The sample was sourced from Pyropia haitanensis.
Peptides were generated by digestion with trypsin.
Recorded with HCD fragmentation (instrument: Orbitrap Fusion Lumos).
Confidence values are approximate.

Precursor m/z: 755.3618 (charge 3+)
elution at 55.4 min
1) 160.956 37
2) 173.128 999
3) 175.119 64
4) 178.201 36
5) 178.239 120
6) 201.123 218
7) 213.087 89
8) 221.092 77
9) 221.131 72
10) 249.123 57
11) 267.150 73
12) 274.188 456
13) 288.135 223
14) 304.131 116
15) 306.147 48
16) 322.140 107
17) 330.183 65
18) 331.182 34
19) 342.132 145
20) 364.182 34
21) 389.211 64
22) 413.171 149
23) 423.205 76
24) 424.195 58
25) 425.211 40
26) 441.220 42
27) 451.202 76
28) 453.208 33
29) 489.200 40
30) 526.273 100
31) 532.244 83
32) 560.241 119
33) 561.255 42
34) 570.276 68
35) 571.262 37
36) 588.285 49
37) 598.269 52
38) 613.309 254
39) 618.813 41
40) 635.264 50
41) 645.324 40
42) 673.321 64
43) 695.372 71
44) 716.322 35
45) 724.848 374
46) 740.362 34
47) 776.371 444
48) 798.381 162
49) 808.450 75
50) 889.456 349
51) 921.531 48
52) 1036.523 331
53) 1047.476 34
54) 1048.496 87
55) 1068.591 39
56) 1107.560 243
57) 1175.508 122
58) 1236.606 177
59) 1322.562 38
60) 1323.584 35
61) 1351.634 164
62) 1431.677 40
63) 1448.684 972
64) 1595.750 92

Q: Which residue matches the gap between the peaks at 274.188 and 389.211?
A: Taking the difference yields 115.023, in agreement with aspartate (D), residue mass 115.027.

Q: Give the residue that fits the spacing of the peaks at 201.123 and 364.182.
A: A gap of 163.059 fits tyrosine (Y), residue mass 163.063.

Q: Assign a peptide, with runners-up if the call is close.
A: SIYGTFFPDEAFLYSHDVR
Probability: 0.99

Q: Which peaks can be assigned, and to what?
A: 175.119 -> y1, 274.188 -> y2, 389.211 -> y3, 526.273 -> y4, 613.309 -> y5, 776.371 -> y6, 889.456 -> y7, 1036.523 -> y8, 1107.560 -> y9, 1236.606 -> y10, 618.813 -> y10++, 1351.634 -> y11, 1448.684 -> y12, 724.848 -> y12++, 1595.750 -> y13, 798.381 -> y13++, 201.123 -> b2, 364.182 -> b3, 173.128 -> a2, 213.087 -> int(PD), 221.092 -> int(YG), 221.131 -> int(TF-CO), 249.123 -> int(TF), 288.135 -> int(GTF-H2O), 304.131 -> int(YGT-H2O), 306.147 -> int(GTF), 322.140 -> int(YGT), 342.132 -> int(PDE), 489.200 -> int(FPDE), 673.321 -> int(PDEAFL)

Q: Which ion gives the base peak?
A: For m/z 173.128, the assignment is a2: the first 2 residues (SI), charge 1+, minus CO.

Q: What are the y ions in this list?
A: y1, y2, y3, y4, y5, y6, y7, y8, y9, y10, y11, y12 and y13.

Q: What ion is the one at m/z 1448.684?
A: That peak, m/z 1448.684, is y12: the last 12 residues (PDEAFLYSHDVR), charge 1+.

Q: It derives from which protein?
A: Uncharacterized protein (I4F81_010742, A0ACC3CD97, Pyropia yezoensis), residues 233 to 251.